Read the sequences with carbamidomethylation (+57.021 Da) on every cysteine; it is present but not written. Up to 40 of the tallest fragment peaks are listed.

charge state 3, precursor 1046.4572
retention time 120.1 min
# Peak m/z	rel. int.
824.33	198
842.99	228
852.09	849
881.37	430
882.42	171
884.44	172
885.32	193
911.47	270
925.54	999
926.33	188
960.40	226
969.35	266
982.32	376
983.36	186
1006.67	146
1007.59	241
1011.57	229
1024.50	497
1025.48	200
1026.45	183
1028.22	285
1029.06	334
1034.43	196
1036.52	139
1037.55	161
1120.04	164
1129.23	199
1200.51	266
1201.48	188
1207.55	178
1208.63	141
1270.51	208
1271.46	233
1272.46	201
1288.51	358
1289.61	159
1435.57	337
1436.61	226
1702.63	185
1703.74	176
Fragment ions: 824.33 (y7), 881.37 (y8 +G), 982.32 (y9 +T), 1200.51 (y11 +FA), 1271.46 (y12 +A), 1702.63 (y16), 852.09 (y16++), 925.54 (y17++ +F), 911.47 (b9), 1024.50 (b10 +I), 1288.51 (b12 +TY), 1435.57 (b13 +F), 969.35 (b18++), 1129.23 (b21++ +FAT), 1270.51 (b12-H2O), 960.40 (b18-H2O++), 1120.04 (b21-H2O++), 882.42 (y8 M+1), 983.36 (y9 M+1), 1025.48 (b10 M+1), 1201.48 (y11 M+1), 1272.46 (y12 M+1), 1289.61 (b12 M+1), 1436.61 (b13 M+1)
Peptide: SGHESDINAITYFPNGYAFATGSDDATCR, 90%
Molecular formula: C134H193N37O49S
Precursor error: +0.9 ppm
Explained intensity: 70%
Backbone bonds with an ion: 9 of 28
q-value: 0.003
Residues whose order the peaks leave open: S1-A9, T11-Y12, P14-Y17, F19-A20, S23-R29

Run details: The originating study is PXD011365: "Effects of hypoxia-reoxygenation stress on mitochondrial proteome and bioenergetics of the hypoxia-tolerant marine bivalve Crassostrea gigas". The sample was sourced from Magallana gigas. Conditions of this sample: material: gill mitochondria; extract: phosphoprotein-enriched mitochondrial proteins. The protease used was trypsin. Fragment ions were generated by CID. MS2 resolution: low (0.5 m/z tolerance).